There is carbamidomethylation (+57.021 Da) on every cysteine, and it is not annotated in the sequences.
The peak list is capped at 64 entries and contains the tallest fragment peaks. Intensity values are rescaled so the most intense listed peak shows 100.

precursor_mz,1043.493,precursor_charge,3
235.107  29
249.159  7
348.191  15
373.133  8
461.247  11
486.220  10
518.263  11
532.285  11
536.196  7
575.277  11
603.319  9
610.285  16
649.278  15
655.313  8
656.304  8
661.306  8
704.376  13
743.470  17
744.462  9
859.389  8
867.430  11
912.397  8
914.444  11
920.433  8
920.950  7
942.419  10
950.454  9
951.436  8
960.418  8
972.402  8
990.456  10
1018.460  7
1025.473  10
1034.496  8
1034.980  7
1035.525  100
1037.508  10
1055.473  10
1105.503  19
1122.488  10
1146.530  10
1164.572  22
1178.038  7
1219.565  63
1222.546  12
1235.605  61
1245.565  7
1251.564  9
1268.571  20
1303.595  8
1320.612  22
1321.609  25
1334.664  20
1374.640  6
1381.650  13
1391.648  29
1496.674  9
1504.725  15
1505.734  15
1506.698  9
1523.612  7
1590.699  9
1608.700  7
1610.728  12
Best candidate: LNEEYPNFNTVGETWVAEPAYTAAWQK (99%)
Mods: none
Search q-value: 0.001
Protein match: Putative glycosyl hydrolase, family 13 (PBR_0338, D8DXY9)
Position in protein: 370-396
Protein's organism: Segatella baroniae
Precursor neutral mass: 3127.457 Da
Specificity: one end was not made by the enzyme
Peaks accounted for: 373.133 (int NEE), 461.247 (y3), 486.220 (b4), 518.263 (y9++), 532.285 (y4), 536.196 (int NEEY), 575.277 (int PAYTAA), 603.319 (y5), 649.278 (b5), 704.376 (y6), 867.430 (y7), 1035.525 (y9), 1037.508 (prec-H2O+++), 1146.530 (y10-H2O), 1164.572 (y10), 1222.546 (b10), 1235.605 (y11), 1303.595 (b11-H2O), 1321.609 (b11), 1334.664 (y12), 1590.699 (b14-H2O), 1608.700 (b14)

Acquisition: The biological material was derived from Segatella baroniae B14. The digesting enzyme was trypsin. Note that the data were acquired on Q Exactive HF with HCD fragmentation.